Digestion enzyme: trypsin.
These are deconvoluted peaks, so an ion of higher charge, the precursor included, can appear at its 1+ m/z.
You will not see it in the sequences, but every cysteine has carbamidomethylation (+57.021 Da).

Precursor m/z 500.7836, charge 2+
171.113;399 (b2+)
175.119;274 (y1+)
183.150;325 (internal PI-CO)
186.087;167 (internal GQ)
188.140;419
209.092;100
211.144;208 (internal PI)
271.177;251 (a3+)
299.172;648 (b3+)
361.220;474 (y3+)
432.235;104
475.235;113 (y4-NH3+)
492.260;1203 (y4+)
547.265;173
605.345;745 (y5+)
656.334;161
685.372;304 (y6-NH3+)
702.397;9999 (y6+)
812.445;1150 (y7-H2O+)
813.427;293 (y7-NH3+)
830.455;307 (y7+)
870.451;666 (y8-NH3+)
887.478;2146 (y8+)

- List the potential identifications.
  IGQPIMSVR
Match confidence: 99%

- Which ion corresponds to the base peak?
  The ion y6+ accounts for m/z 702.397: the last 6 residues (PIMSVR), charge 1+.

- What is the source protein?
  Large ribosomal subunit protein uL16 (LOC118266624, A0A2H1VRE1, Spodoptera frugiperda), residues 131 to 139; the same sequence is also encoded elsewhere (other genes: 1).